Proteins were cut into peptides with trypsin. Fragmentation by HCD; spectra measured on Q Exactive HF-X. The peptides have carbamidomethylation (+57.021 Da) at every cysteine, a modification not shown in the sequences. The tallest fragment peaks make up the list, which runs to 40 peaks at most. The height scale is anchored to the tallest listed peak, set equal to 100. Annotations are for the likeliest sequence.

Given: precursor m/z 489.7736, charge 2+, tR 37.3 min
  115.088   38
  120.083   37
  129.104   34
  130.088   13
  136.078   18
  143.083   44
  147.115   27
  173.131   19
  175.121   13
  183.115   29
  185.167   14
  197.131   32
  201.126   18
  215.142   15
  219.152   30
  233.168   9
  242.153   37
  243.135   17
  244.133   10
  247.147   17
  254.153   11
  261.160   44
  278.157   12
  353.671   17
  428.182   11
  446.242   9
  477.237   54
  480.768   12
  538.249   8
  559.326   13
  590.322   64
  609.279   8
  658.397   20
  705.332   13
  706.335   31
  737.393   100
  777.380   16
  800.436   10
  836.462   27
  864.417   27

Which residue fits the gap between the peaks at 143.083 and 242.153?
The residue mass of valine (V) is 99.068, which matches the gap of 99.070.

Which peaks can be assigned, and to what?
{"147.12": "y1 +K", "261.16": "y2 +N", "477.24": "y4 +SE", "590.32": "y5 +L", "737.39": "y6 +F", "836.46": "y7 +V", "143.08": "b2 +AA", "242.15": "b3 +V", "129.10": "y1-H2O", "130.09": "y1-NH3", "244.13": "y2-NH3", "115.09": "a2", "480.77": "p-H2O²⁺", "173.13": "int LS-CO", "183.12": "int LS-H2O", "201.13": "int LS", "219.15": "int VF-CO", "247.15": "int VF", "120.08": "F immonium"}

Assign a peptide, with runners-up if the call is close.
AAVFLSENK [secure, 99%]

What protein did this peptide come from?
3-oxoacyl-[acyl-carrier-protein] reductase (fabG, A0AAW8RB06, Carnobacterium divergens), residues 220 to 228.